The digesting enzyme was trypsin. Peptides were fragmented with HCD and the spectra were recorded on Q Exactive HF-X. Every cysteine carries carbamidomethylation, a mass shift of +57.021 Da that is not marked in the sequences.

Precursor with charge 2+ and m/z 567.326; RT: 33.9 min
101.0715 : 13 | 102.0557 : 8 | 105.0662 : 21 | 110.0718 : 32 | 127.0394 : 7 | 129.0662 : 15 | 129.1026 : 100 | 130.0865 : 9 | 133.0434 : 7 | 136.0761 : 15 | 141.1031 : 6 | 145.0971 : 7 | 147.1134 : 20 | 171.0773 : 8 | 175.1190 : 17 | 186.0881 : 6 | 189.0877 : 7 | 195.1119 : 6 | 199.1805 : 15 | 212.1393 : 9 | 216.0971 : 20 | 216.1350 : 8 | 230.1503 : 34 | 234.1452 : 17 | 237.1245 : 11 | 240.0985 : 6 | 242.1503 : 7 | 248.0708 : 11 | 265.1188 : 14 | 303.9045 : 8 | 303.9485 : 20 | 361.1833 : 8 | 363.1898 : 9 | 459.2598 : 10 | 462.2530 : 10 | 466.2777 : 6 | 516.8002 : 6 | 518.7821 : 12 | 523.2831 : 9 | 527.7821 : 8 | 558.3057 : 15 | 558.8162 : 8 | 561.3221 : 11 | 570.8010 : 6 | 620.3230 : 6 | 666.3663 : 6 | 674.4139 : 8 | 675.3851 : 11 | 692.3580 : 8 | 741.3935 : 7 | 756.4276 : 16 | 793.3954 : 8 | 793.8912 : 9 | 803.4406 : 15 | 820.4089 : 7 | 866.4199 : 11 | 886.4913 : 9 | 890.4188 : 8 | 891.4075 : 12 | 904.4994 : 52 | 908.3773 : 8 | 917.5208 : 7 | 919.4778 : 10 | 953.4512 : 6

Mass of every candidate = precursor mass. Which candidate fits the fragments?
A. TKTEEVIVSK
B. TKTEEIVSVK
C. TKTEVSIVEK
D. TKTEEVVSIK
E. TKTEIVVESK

Chosen: E (TKTEIVVESK).

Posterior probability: 99%
Annotated peaks: 147.1134 y1; 234.1452 y2; 363.1898 y3; 462.2530 y4; 561.3221 y5; 674.4139 y6; 803.4406 y7; 904.4994 y8; 516.8002 y9^2; 230.1503 b2; 129.1026 y1-H2O; 130.0865 y1-NH3; 216.1350 y2-H2O; 886.4913 y8-H2O; 212.1393 b2-H2O; 558.8162 p-NH3^2; 102.0557 imm(E)